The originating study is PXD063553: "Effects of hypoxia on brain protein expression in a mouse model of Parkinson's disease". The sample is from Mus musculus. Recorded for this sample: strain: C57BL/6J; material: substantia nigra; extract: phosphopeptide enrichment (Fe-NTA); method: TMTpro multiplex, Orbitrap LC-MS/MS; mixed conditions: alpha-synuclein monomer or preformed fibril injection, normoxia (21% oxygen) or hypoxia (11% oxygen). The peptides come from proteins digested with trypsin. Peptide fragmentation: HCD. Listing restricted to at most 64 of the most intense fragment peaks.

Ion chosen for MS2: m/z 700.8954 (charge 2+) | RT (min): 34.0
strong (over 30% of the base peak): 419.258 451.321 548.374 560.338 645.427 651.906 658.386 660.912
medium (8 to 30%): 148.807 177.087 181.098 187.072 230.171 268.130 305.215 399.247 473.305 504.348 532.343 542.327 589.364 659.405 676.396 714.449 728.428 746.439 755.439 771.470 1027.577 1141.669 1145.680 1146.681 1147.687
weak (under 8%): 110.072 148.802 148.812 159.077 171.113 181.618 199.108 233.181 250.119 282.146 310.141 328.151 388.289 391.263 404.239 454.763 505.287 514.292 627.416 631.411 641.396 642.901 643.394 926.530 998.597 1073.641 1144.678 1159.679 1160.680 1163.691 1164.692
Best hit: [TMTpro]-NLGS[Phospho]PPK[TMTpro]
Match confidence: secure
PTMs: a TMTpro tag on the N-terminus, phosphorylation on S4 and a TMTpro tag on K7
Molecular formula: C47[13C]14H104N11[15N]4O19P
Monoisotopic mass: 1399.7722 Da
Precursor error: +2.9 ppm
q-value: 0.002
Source protein: Bridge-like lipid transfer protein family member 3B (Bltp3b, A2RSJ4)
Taxon: Mus musculus
Residues whose order the peaks leave open: none
Peaks accounted for: internal LG at 171.113 | cleaved tag at 305.215 | a1 at 391.263 | b1 at 419.258 | y1 at 451.321 | a2 at 504.348 | b2 at 532.343 | y2 at 548.374 | b3 at 589.364 | y3-H2O at 627.416 | y3 at 645.427 | precursor-H3PO4++ at 651.906 | b4-H3PO4 at 658.386 | y4-H3PO4 at 714.449 | b5-H3PO4 at 755.439 | y5-H3PO4 at 771.470